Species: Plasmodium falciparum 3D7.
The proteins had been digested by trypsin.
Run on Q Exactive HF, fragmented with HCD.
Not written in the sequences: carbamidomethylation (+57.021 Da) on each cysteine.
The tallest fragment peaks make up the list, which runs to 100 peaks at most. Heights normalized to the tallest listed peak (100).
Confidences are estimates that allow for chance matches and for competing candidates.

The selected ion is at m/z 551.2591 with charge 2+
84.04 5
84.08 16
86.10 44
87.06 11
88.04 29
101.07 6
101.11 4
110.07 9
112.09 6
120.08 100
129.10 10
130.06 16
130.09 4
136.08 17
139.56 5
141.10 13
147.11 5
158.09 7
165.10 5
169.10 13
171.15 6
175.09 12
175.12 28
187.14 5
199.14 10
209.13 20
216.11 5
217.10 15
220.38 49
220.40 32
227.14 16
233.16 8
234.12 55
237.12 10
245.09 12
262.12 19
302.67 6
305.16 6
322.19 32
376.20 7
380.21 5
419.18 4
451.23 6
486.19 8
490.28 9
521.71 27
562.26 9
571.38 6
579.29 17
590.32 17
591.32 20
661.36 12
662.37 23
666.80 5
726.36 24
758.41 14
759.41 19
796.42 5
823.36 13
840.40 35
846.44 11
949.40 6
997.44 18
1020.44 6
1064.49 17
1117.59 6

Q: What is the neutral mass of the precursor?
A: 1100.504 Da, from (m/z − 1.00728) × 2.

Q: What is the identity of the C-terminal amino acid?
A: Arginine [R].

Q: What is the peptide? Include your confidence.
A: NFNFQEFR
Estimated confidence: 99%

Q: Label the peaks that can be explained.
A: 84.04 [Imm-E-18]; 87.06 [a1]; 101.07 [Imm-Q]; 112.09 [Imm-R-17]; 120.08 [Imm-F]; 158.09 [y1-17]; 175.12 [y1]; 234.12 [a2]; 245.09 [b2-17]; 262.12 [b2]; 305.16 [y2-17]; 322.19 [y2]; 451.23 [y3]; 562.26 [y4-17]; 579.29 [y4]; 726.36 [y5]; 823.36 [y6-17]; 840.40 [y6]

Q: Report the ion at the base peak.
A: You are looking at Imm-F at m/z 120.08, which corresponds to the immonium ion of phenylalanine.

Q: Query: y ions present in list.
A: y1, y2, y3, y4, y5 and y6.